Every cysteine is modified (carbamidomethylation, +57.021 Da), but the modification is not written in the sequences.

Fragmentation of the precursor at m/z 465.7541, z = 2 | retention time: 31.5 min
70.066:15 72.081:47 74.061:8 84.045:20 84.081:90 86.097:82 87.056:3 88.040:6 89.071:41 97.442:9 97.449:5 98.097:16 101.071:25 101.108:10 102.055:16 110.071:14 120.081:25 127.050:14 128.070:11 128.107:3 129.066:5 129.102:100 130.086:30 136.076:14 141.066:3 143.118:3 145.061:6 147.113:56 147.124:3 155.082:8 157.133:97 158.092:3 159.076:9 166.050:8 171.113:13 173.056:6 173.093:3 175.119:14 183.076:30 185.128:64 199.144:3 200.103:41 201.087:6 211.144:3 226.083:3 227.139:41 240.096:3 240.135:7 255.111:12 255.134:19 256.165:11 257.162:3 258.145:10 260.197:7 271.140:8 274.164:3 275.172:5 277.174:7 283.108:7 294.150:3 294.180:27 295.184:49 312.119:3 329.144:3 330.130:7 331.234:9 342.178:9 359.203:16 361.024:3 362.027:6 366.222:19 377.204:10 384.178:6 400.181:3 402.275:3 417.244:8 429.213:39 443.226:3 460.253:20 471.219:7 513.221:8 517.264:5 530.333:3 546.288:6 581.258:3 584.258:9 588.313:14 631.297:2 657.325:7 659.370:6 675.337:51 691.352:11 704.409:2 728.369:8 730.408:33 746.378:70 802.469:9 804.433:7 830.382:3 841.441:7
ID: ALASQTPSR
Confidence in the match: 99%
Mods: none | Theoretical neutral mass: 929.4930 Da | Backbone bonds with an ion: 6 of 8 | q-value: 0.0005
Fragment ions: 70.066: immonium P, 74.061: immonium T, 84.045: immonium Q-NH3, 86.097: immonium L/I, 101.071: immonium Q, 157.133: a2, 158.092: y1-NH3, 175.119: y1, 185.128: b2, 256.165: b3, 342.178: y3-NH3, 359.203: y3, 443.226: y4-NH3, 460.253: y4, 588.313: y5, 657.325: y6-H2O, 675.337: y6, 728.369: y7-H2O, 746.378: y7

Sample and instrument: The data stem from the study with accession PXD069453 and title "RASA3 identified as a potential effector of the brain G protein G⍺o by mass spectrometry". Organism(s): Mus musculus. Conditions of this sample: material: whole brain lysate immunoprecipitate; treatment: control IgG IP; extract: gel plug in-gel tryptic digest. The enzyme used for digestion was trypsin. MS/MS on Q Exactive Plus, fragmentation by HCD.